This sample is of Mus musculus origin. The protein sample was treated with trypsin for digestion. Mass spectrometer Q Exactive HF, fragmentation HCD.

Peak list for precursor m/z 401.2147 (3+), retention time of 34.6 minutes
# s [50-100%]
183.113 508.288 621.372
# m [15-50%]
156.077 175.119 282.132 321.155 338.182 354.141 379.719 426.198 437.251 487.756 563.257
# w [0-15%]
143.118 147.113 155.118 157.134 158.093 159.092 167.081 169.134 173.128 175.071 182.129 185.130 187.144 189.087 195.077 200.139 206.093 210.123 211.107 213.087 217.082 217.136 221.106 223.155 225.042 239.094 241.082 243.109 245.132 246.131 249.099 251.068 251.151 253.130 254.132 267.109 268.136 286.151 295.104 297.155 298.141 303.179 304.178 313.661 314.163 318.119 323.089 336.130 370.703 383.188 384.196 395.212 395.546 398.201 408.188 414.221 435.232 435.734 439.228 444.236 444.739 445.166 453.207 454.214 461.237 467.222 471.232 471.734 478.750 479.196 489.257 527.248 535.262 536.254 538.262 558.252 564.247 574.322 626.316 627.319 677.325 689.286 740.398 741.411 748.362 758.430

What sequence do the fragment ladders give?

Precursor at m/z 401.2147 and 3+, hence neutral mass 1200.622 Da.

y series, reading in from the C-terminus, initial value water plus a proton (19.018):
y1 175.119: +156.101 = R
y2 338.182: +163.063 = Y
y3 437.251: +99.069 = V
y4 508.288: +71.037 = A
y5 621.372: +113.084 = L/I
y6 758.430: +137.058 = H
Whole peptide (MH+) minus the last y ion: 443.20 = a gap (residues unknown)

Putting the steps together: [443.20]HLAVYR. This is not a full sequence. Each L may be isoleucine.

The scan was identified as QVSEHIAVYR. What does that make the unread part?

443.20 = QVSE (calculated 443.202)
Calculated mass 1200.625 Da; observed 1200.622 Da.

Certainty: secure, 99%
Peak assignments: 175.119 = y1, 338.182 = y2, 437.251 = y3, 508.288 = y4, 621.372 = y5, 758.430 = y6, 379.719 = y6(2+), 444.236 = y7(2+), 487.756 = y8(2+), 158.093 = y1-17, 321.155 = y2-17, 246.131 = y4-17(2+), 741.411 = y6-17, 435.232 = y7-18(2+), 478.750 = y8-18(2+), 210.123 = b2-18, 211.107 = b2-17, 297.155 = b3-18, 298.141 = b3-17, 426.198 = b4-18, 563.257 = b5-18, 564.247 = b5-17, 282.132 = b5-18(2+), 677.325 = b6-17, 748.362 = b7-17, 200.139 = a2, 395.212 = precursor-18(3+), 157.134 = internal-IA-28, 185.130 = internal-IA, 189.087 = internal-SE-28, 217.082 = internal-SE, 223.155 = internal-HI-28, 249.099 = internal-EH-18, 251.151 = internal-HI, 267.109 = internal-EH, 336.130 = internal-SEH-18, 354.141 = internal-SEH, 453.207 = internal-VSEH, 467.222 = internal-SEHI, 395.546 = precursor-18(3+) isotope, 435.734 = y7-18(2+) isotope, 444.739 = y7(2+) isotope